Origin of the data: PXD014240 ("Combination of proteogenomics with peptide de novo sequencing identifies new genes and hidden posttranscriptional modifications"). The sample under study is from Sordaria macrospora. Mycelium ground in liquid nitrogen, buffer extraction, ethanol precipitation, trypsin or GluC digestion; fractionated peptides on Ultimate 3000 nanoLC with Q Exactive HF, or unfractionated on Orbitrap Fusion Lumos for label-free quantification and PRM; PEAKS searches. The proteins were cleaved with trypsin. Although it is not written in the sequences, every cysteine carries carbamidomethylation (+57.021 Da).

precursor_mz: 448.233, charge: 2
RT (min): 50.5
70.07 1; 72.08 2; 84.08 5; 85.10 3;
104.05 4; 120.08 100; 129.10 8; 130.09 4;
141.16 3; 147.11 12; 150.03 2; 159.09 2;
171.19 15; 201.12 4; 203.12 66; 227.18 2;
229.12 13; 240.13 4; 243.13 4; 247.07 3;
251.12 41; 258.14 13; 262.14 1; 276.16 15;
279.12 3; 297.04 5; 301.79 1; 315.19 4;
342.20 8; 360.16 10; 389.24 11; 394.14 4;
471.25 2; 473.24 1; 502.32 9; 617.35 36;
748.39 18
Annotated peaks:
- imm F, 120.08
- a2, 251.12
- y5, 617.35
- y6, 748.39
- y2, 276.16
- y2-18, 258.14
- internal DL, 229.12
- y1, 147.11
- y3, 389.24
- internal MDL, 360.16
- y4, 502.32
- internal DLL, 342.20
- y1-18, 129.10
- imm K-17, 84.08
- internal LE, 243.13
- imm M, 104.05
- y1-17, 130.09
- internal DL-28, 201.12
- b3, 394.14
- internal MD, 247.07
- b2, 279.12
- internal DLLE, 471.25
- internal LL, 227.18
- internal MDLL, 473.24
Top hit: FMDLLEK (0.99)
Mods: none | Molecular formula: C41H66N8O12S | Calculated mass: 894.4521 Da | Share of listed intensity explained: 75% | Protein match: Galactokinase (SMACR_03772, A0A8S8ZGU7) | Protein positions: 401-407 | Protein's organism: Sordaria macrospora